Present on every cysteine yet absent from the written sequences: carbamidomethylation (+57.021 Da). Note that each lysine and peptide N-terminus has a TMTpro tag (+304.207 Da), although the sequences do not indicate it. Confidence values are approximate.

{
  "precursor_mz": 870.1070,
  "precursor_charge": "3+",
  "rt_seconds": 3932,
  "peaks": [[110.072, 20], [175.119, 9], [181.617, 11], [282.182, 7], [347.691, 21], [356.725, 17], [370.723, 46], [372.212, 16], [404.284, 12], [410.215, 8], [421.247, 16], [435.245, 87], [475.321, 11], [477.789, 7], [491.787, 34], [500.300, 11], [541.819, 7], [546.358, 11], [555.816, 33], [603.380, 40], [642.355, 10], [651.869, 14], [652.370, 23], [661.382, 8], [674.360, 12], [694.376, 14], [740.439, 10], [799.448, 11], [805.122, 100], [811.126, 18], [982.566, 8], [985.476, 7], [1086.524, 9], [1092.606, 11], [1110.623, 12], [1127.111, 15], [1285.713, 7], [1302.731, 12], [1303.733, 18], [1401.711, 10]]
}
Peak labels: imm. H (110.072), y1 (175.119), int PLA (282.182), b5²⁺ (370.723), b1 (404.284), b6²⁺ (435.245), b2 (475.321), b7²⁺ (491.787), b3 (546.358), b8²⁺ (555.816), b4 (603.380), b10-NH3²⁺ (652.370), b5 (740.439), b7 (982.566), b8-H2O (1092.606), b8 (1110.623), b10-NH3 (1303.733)
Likeliest peptide: VAAGHELQPLAIVDQRPS[Phospho]S[Phospho]R
Chance of being right: 0.90
Mods: phosphorylation on S18 and phosphorylation on S19
Formula: C100[13C]7H181N31[15N]2O38P2
Theoretical neutral mass: 2607.2896 Da
Explained intensity: 52%
Backbone bonds with an ion: 9 of 19
Taxon: Mus musculus

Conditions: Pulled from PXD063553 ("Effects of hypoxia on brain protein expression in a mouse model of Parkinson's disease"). This sample is of Mus musculus origin. Protease used: trypsin. Fragmentation | HCD.